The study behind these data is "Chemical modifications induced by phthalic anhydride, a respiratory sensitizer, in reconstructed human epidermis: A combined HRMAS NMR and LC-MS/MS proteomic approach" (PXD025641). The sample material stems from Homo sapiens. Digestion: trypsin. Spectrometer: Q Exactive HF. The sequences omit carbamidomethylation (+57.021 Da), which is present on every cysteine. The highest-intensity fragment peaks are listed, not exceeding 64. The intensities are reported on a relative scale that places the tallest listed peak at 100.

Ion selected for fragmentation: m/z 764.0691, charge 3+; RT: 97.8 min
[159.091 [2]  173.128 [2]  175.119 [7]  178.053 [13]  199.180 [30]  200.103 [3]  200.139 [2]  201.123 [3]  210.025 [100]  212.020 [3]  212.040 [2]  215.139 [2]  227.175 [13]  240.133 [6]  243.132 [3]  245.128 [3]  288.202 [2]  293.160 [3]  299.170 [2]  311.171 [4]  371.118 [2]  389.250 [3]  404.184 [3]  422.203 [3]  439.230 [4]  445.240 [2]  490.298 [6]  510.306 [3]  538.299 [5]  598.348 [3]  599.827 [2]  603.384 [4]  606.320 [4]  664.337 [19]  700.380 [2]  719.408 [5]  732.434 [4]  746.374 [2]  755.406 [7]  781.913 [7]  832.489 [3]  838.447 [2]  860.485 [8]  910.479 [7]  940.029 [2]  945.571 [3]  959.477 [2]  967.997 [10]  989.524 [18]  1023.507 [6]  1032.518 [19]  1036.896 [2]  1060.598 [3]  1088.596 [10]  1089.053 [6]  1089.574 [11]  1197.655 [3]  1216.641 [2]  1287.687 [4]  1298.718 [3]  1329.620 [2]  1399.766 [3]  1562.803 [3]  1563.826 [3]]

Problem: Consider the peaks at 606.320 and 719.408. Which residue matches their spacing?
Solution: A residue mass of 113.084, that of leucine or isoleucine (L/I), matches the observed gap of 113.088.

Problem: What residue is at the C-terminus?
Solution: Lysine, symbol K.

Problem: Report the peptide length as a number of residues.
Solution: A total of 20 residues.

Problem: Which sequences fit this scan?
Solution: ILEDGSIYTTHDLILSSERK
Match confidence: very high, 99%
Alternative assignments: none in contention

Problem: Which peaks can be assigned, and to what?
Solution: {"199.180": "a2", "227.175": "b2", "606.320": "y5", "700.380": "y12^2", "719.408": "y6", "781.913": "y13^2", "832.489": "y7", "838.447": "y14^2", "910.479": "y16^2", "945.571": "y8", "959.477": "y17-NH3^2", "967.997": "y17^2", "1023.507": "y18-H2O^2", "1032.518": "y18^2", "1060.598": "y9", "1089.053": "y19^2", "1197.655": "y10", "1298.718": "y11", "1399.766": "y12", "1562.803": "y13"}

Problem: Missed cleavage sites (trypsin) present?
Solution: 1: after R19.

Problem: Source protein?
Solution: Desmocollin-1 (DSC1, Q08554), residues 71 to 90.